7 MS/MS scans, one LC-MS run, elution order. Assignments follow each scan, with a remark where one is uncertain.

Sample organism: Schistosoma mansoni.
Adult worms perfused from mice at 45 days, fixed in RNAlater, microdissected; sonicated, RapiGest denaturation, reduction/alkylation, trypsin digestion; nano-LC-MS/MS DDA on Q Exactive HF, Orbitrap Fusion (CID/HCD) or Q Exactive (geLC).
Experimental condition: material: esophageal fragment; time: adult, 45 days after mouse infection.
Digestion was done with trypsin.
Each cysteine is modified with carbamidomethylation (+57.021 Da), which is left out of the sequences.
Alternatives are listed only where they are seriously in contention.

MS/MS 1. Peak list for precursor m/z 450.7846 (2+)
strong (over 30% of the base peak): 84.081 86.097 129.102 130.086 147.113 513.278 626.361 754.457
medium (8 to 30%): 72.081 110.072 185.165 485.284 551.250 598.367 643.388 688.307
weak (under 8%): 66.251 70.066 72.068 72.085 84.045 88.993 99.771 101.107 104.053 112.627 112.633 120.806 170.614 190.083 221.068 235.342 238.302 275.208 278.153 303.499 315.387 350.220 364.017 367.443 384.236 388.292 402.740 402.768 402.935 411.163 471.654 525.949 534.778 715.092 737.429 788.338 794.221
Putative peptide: RLNEIKK
How sure: 50%
Other contenders: other [50%]
Marked peaks:
y1-H2O	129.102
b4	513.278
imm(K-NH3)	84.081
imm(L/I)	86.097
b6	754.457
y1	147.113
b5	626.361
y1-NH3	130.086
a5	598.367
a4	485.284
b6-NH3	737.429
y2	275.208
b3	384.236
y3	388.292
imm(E-H2O)	84.045
imm(K)	101.107

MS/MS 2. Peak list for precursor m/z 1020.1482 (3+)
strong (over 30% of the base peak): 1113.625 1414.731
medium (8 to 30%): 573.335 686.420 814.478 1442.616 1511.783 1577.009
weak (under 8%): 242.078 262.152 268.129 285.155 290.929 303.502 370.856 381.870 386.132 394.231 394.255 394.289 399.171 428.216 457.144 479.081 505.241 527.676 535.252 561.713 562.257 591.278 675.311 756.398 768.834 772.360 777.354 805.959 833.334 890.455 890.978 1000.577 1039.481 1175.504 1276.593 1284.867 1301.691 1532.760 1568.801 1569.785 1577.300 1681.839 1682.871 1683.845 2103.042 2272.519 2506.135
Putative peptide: no reliable match

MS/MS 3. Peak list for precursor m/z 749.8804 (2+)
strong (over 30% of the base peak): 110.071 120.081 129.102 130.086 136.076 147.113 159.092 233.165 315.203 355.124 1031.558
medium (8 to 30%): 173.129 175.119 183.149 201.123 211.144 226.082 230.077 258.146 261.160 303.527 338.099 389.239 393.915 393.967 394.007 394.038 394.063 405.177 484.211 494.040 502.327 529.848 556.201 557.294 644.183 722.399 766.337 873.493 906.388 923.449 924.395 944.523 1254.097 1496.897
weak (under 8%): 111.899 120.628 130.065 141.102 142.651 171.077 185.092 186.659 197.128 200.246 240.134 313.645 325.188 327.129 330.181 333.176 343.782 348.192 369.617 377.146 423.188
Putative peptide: [-17.0265]-QNELSAEEILLEK
How sure: 90%
Organism: Schistosoma mansoni
Marked peaks:
y1-H2O	129.102
b3	355.124
y9	1031.558
y1	147.113
y1-NH3	130.086
y3	389.239
b3-NH3	338.099
y8	944.523
y7	873.493
y4	502.327
y2-H2O	258.146
b2	226.082
a3	327.129

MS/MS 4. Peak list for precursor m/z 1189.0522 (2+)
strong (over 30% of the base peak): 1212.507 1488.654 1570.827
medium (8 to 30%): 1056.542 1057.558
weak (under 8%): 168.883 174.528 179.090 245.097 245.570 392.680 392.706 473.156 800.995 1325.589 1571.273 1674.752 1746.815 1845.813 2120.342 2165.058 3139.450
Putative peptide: LSWSSAASVYLPGGCFEFNER
How sure: 60%
Other contenders: other [40%]
Marked peaks:
y10	1212.507
y12	1488.654
y11	1325.589
y14	1674.752

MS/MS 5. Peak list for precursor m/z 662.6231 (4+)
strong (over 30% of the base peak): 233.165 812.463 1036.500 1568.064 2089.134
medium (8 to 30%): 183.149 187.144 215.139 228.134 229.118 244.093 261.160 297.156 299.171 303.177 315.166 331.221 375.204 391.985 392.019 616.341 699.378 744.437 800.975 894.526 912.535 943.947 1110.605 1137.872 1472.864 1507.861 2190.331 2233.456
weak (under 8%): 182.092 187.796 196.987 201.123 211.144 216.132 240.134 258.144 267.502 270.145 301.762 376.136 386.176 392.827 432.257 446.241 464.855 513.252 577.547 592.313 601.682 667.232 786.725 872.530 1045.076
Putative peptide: no reliable match
Several fragments fit a peptide of similar m/z: LGSRVEGIVEAANSLLPSYAADKER, charge 4, m/z 662.10; its peaks: b3 258.144, y3 432.257, b7 699.378, b8 812.463, y9 1036.500

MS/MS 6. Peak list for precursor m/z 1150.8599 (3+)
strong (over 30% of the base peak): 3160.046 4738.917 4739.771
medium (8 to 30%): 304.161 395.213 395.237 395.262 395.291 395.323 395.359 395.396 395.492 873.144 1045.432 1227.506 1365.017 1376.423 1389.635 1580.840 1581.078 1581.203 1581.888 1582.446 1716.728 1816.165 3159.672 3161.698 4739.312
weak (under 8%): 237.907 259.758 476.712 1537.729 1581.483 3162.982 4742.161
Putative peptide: unassigned

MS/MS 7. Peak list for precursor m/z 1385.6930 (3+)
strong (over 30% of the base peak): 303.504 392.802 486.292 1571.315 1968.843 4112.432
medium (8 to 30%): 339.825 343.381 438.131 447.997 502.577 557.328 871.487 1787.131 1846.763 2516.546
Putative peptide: no reliable match